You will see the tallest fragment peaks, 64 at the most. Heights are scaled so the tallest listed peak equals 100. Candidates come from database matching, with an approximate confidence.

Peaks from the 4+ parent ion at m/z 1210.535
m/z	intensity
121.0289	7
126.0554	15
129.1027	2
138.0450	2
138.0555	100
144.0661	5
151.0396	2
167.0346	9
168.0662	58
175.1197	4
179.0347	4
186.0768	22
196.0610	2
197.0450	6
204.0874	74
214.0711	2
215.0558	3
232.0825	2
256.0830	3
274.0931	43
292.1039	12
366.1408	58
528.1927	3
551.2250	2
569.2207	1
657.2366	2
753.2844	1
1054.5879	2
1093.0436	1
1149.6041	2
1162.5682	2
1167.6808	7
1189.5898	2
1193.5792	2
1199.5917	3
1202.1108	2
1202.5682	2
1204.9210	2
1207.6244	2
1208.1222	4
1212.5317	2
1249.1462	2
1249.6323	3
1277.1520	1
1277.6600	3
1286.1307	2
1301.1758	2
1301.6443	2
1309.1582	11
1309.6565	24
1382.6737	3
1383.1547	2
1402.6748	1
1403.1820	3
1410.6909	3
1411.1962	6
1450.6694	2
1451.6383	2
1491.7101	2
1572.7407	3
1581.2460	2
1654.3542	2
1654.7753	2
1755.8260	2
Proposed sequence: KIESINQQLLPLGNISDNM(ox)DR with an N-glycan of about 2425 Da, composition not settled
Estimated confidence: 90%
Runners-up: -
Neutral mass: 4838.111 Da
Marked peaks: 138.0555 (ox HexNAc fragment), 144.0661 (ox HexNAc fragment), 168.0662 (ox HexNAc-2H2O), 175.1197 (y1), 186.0768 (ox HexNAc-H2O), 204.0874 (ox HexNAc), 274.0931 (ox NeuAc-H2O), 292.1039 (ox NeuAc), 366.1408 (ox HexHexNAc), 528.1927 (ox Hex2HexNAc), 551.2250 (y4), 657.2366 (ox HexHexNAcNeuAc), 753.2844 (y6), 1054.5879 (b9), 1167.6808 (b10), 1207.6244 (Y0++), 1208.1222 (Y0++ 13C), 1309.1582 (Y1++), 1309.6565 (Y1++ 13C), 1410.6909 (Y2++), 1411.1962 (Y2++ 13C), 1491.7101 (Y3++), 1572.7407 (Y4++)

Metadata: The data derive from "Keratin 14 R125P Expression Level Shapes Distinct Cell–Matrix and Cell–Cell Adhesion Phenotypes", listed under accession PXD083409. The sample originates from Homo sapiens. Conditions of this sample: material: integrin adhesion complexes from keratinocytes; time: 72 h culture; extract: DTBP-crosslinked integrin adhesion complex isolation, in-gel trypsin digestion. Cleaved with trypsin. Acquisition instrument: Q Exactive HF.